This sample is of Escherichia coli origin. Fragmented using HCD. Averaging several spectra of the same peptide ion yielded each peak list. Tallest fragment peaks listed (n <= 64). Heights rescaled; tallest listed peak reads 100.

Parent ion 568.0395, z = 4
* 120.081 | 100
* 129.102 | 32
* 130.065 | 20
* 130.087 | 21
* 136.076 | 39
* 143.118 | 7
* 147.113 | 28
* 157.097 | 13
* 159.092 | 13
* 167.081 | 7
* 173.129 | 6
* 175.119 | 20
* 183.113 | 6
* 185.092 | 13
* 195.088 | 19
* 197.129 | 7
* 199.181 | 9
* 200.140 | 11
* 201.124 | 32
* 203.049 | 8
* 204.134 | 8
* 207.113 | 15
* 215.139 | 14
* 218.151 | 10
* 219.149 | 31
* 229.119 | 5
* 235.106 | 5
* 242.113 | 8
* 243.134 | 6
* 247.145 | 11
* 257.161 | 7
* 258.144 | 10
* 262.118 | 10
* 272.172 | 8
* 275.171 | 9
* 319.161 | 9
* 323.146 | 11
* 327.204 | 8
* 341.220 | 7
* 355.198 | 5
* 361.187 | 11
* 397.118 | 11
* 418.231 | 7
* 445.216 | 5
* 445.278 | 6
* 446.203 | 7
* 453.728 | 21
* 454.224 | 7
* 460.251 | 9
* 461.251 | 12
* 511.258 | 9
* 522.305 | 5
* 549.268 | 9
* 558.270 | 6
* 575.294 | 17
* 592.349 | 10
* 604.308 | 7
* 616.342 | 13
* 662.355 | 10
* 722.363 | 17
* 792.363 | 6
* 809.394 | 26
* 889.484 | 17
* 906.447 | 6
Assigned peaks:
120.081,Imm-F
129.102,y1-H2O+
130.087,y1-NH3+
147.113,y1+
195.088,b2+
200.140,y2-H2O+
201.124,y2-NH3+
218.151,y2+
323.146,b3+
445.278,y4+
592.349,y5+
Suggested sequence: GHQVTLFDAHSEIGGQFNIAK, highly likely
Chemical formula: C101H153N29O31 | Monoisotopic mass: 2268.1287 Da | Bonds covered: 6 of 20 | Order not shown by the fragments: G1-H2, V4-Q16, N18-I19